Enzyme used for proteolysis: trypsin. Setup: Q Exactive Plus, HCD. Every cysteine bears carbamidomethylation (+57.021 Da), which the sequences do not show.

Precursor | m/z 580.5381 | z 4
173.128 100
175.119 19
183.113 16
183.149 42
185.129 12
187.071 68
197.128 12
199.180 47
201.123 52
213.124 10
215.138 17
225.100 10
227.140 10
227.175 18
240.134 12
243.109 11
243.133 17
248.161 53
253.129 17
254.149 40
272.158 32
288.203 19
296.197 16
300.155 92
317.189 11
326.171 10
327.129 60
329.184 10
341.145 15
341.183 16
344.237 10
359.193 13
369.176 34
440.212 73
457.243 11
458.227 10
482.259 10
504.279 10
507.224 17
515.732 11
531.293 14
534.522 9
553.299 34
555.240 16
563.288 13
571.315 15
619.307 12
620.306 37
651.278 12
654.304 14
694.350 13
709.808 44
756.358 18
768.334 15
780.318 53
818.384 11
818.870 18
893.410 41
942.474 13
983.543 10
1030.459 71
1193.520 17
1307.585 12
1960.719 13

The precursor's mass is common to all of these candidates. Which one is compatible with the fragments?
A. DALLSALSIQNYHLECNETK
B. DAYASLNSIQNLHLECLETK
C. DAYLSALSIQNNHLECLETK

Chosen: A (DALLSALSIQNYHLECNETK). The counts of b and y ions that match are 12 for A, 2 for B and 2 for C.

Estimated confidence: 99%
What each peak is: 187.071: b2, 248.161: y2, 272.158: a3, 300.155: b3, 329.184: int. SIQ, 359.193: y3-H2O, 482.259: b5-H2O, 507.224: y8-NH3^2, 515.732: y8^2, 553.299: b6-H2O, 571.315: b6, 651.278: y5, 709.808: y11-NH3^2, 780.318: y6, 818.384: y13^2, 893.410: y7, 1030.459: y8, 1193.520: y9, 1307.585: y10